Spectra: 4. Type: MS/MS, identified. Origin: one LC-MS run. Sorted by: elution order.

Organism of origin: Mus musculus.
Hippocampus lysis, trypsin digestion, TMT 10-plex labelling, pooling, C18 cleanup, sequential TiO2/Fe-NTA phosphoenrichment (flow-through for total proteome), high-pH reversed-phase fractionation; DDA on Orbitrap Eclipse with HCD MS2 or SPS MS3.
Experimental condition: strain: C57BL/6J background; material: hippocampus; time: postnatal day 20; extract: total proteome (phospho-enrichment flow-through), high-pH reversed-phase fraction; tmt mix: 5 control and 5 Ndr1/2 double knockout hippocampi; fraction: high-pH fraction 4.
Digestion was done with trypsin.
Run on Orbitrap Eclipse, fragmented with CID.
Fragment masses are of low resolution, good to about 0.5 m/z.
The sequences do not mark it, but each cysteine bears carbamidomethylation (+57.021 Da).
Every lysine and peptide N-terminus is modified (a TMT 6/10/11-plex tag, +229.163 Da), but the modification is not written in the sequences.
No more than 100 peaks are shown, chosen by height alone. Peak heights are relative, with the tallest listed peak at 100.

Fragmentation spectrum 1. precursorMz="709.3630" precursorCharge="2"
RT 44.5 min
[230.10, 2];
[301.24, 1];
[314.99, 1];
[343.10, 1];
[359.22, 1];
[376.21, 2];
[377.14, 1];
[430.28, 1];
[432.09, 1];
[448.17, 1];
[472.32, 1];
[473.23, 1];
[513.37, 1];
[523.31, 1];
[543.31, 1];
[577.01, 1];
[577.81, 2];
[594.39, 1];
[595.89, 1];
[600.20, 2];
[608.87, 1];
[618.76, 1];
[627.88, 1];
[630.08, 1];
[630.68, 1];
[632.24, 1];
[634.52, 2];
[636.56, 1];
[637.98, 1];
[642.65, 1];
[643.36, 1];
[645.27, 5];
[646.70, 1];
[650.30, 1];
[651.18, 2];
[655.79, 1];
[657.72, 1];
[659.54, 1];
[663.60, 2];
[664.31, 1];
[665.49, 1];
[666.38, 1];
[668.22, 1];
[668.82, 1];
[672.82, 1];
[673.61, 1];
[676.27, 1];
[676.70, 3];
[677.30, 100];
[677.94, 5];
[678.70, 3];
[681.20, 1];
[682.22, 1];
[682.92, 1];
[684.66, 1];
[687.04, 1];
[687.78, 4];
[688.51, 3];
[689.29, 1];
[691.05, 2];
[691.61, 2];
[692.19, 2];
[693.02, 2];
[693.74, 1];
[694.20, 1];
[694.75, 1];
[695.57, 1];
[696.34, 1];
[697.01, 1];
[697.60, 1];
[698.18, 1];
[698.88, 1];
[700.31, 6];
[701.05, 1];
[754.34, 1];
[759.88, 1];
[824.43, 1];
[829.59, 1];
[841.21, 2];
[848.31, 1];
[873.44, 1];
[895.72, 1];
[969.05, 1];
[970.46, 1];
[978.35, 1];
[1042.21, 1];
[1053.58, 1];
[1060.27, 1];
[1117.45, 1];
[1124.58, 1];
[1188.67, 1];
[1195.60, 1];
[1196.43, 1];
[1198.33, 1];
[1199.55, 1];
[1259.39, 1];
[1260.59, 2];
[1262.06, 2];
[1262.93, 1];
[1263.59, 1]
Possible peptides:
1. AM[+15.9949]ESCAFK (0.90)
Chemical formula: C55[13C]8H102N12[15N]2O18S2
Calculated mass: 1416.7147 Da
Order not fixed by the main ion series: A1-F7
Annotated peaks:
* 700.31 = parent-H2O++
* 376.21 = y(1)
* 377.14 = y(1) M+1

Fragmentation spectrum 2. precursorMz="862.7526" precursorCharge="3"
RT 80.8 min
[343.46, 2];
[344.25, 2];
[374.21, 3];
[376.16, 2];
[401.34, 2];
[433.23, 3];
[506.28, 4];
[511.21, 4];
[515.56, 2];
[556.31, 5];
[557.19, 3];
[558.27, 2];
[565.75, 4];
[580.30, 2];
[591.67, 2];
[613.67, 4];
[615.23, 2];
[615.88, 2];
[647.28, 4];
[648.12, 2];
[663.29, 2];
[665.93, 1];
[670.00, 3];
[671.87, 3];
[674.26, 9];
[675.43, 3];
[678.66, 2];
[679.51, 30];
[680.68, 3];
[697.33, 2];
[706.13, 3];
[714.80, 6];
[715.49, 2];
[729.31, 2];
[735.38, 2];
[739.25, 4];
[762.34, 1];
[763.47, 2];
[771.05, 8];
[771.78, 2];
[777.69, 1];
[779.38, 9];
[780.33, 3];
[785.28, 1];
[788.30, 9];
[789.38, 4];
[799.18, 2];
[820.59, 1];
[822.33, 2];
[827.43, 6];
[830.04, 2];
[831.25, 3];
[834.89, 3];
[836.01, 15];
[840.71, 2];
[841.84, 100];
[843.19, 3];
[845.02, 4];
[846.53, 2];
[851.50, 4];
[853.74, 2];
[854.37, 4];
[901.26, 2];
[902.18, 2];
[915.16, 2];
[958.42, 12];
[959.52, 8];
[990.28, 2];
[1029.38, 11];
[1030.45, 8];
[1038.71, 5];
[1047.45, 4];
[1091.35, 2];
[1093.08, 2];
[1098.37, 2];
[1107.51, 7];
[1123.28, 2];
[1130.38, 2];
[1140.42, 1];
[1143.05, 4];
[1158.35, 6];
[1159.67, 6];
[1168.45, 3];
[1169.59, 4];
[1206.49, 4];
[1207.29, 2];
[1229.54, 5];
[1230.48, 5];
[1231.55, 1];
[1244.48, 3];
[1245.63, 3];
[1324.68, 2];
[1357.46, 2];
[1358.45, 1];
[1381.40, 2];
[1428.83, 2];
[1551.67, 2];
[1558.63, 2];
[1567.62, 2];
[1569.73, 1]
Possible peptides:
1. LYSSM[+15.9949]SDTNLAEAGLNYHAQR (0.99)
Chemical formula: C107[13C]4H173N30[15N]O38S
Calculated mass: 2585.2383 Da
Order not fixed by the main ion series: L1-Y2, S3-M5, S6-T8, E12-A13, G14-L15, A19-Q20
Annotated peaks:
* 679.51 = b(10)++
* 958.42 = y(8)
* 1029.38 = b(7) or y(9)
* 788.30 = y(6)
* 779.38 = y(14)++ or b(12)++
* 674.26 = y(5)
* 959.52 = y(8) M+1
* 714.80 = b(11)++
* 827.43 = b(5)
* 1229.54 = y(11)
* 1230.48 = y(11) M+1
* 511.21 = y(4)
* 789.38 = y(6) M+1
* 1206.49 = b(20)++
* 506.28 = b(2)
* 1244.48 = b(9)
* 374.21 = y(3)
* 1245.63 = b(9) M+1
* 675.43 = y(5) M+1
* 671.87 = y(12)++
* 1130.38 = b(8)

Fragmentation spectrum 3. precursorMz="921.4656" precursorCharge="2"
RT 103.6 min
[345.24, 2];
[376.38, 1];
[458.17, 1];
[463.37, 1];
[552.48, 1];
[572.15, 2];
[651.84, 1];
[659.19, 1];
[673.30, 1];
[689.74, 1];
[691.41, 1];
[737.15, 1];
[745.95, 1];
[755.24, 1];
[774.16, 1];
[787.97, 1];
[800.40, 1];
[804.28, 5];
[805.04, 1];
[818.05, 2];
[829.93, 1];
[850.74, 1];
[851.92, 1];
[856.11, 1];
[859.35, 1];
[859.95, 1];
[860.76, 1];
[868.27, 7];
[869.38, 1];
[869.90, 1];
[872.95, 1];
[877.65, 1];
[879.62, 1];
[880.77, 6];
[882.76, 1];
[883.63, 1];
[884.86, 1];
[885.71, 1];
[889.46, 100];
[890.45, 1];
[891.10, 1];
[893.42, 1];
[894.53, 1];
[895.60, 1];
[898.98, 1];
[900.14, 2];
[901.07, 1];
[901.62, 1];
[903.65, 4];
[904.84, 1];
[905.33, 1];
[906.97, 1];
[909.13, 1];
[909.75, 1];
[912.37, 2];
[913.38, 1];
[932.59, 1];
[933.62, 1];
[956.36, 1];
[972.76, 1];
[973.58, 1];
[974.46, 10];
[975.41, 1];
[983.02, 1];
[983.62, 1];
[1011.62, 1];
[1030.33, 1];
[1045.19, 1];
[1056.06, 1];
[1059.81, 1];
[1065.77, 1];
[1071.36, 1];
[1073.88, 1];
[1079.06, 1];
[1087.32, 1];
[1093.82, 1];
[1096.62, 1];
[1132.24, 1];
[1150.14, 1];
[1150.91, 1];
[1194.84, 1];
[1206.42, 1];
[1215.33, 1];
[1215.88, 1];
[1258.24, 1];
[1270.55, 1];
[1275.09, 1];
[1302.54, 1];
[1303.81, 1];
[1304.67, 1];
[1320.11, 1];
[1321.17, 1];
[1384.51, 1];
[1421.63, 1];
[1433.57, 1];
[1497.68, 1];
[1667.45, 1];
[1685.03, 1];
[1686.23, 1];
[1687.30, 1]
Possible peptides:
1. DLNSSIDLQSFM[+15.9949]AR (0.90)
Chemical formula: C75[13C]4H129N20[15N]O27S
Calculated mass: 1840.9192 Da
Order not fixed by the main ion series: L2-D7, L8-R14
Annotated peaks:
* 974.46 = b(7)
* 868.27 = y(7)
* 912.37 = parent-H2O++
* 345.24 = b(1)
* 975.41 = b(7) M+1
* 869.38 = y(7) M+1

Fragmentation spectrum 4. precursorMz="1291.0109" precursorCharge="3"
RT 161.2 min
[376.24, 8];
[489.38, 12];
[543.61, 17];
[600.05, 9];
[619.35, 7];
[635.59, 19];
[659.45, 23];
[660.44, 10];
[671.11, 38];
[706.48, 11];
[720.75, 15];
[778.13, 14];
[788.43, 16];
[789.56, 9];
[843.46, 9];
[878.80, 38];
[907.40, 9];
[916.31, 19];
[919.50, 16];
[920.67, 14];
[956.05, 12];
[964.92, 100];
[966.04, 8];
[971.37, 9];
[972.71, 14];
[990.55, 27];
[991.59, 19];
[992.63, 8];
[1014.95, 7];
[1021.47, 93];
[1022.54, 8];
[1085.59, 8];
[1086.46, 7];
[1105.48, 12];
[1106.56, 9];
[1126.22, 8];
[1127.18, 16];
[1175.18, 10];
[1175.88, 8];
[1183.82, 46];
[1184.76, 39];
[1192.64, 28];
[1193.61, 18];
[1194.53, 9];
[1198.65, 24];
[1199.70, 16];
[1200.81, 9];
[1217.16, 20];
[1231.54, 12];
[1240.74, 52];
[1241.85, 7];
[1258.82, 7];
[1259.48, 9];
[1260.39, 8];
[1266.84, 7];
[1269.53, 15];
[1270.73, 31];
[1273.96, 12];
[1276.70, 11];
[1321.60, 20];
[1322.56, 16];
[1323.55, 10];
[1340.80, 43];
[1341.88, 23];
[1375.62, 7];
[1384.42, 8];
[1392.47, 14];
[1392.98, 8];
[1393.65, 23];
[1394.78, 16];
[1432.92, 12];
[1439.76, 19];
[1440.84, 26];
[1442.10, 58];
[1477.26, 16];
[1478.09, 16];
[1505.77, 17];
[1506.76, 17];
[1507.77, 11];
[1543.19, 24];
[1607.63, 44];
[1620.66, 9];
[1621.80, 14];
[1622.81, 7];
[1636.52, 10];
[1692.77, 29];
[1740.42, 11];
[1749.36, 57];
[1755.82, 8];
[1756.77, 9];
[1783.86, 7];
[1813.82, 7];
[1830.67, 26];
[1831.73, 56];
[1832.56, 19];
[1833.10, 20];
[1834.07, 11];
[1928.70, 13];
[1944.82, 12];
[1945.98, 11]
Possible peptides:
1. YLLSHGANIAAVNSDGDLPLDLAESDAMEGLLK (0.99)
Chemical formula: C164[13C]8H278N40[15N]2O56S
Calculated mass: 3870.0127 Da
Order not fixed by the main ion series: Y1-L3, G6-N8, N13-D15, G16-D17, P19-L20, L22-A23, G30-L31
Annotated peaks:
* 964.92 = b(17)++
* 1021.47 = b(18)++
* 1183.82 = b(21)++
* 671.11 = b(11)++
* 878.80 = b(15)++
* 1192.64 = y(9)
* 990.55 = y(7)
* 1198.65 = b(9)
* 659.45 = y(4)
* 1393.65 = y(25)++
* 1321.60 = y(10)
* 635.59 = b(10)++
* 991.59 = y(7) M+1
* 1439.76 = b(12)
* 1193.61 = y(9) M+1
* 1505.77 = y(12)
* 788.43 = y(5)
* 919.50 = y(6)
* 1199.70 = b(9) M+1
* 1322.56 = y(10) M+1
* 972.71 = y(16)++
* 1105.48 = y(8)
* 489.38 = y(2)
* 706.48 = b(4)
* 660.44 = y(4) M+1
* 789.56 = y(5) M+1
* 1756.77 = b(15) M+1
* 843.46 = b(5)
* 1106.56 = y(8) M+1
* 600.05 = b(9)++
* 1085.59 = b(8)
* 1126.22 = b(20)++
* 376.24 = y(1)
* 1755.82 = b(15)
* 619.35 = b(3)
* 1266.84 = b(23)-H2O++
* 1375.62 = y(11)-NH3
* 1813.82 = y(15)-NH3
* 1086.46 = b(8) M+1